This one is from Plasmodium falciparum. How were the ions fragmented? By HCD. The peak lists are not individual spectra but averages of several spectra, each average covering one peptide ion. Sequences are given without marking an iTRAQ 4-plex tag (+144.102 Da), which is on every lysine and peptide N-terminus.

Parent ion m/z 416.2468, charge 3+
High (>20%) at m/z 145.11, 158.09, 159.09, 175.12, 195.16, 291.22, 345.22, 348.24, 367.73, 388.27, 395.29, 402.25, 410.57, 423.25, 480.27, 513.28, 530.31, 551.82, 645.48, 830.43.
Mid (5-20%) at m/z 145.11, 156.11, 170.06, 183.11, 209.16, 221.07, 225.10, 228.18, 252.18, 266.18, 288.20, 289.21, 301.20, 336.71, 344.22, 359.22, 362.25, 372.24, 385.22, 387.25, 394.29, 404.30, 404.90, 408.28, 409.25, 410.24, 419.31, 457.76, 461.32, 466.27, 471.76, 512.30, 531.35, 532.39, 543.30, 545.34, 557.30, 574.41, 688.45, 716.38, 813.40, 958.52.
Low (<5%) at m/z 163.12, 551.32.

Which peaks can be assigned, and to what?
y1 at 175.12, y2 at 288.20, y3 at 402.25, y4 at 530.31, y5 at 716.38, y6 at 830.43, b1^2 at 209.16, b2 at 531.35, b2^2 at 266.18, b3^2 at 359.22, b4^2 at 423.25, b5^2 at 480.27, y1-NH3 at 158.09, y3-NH3 at 385.22, y4-H2O at 512.30, y4-NH3 at 513.28, y6-NH3 at 813.40, b5-NH3^2 at 471.76, prec-NH3^3 at 410.57, W immonium at 159.09, intact tag at 145.11, y2 isotope at 289.21

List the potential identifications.
KNWQNIR
P(correct): 99%

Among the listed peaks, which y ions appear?
y1, y2, y3, y4, y5 and y6.

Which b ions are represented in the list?
b1, b2, b3, b4 and b5.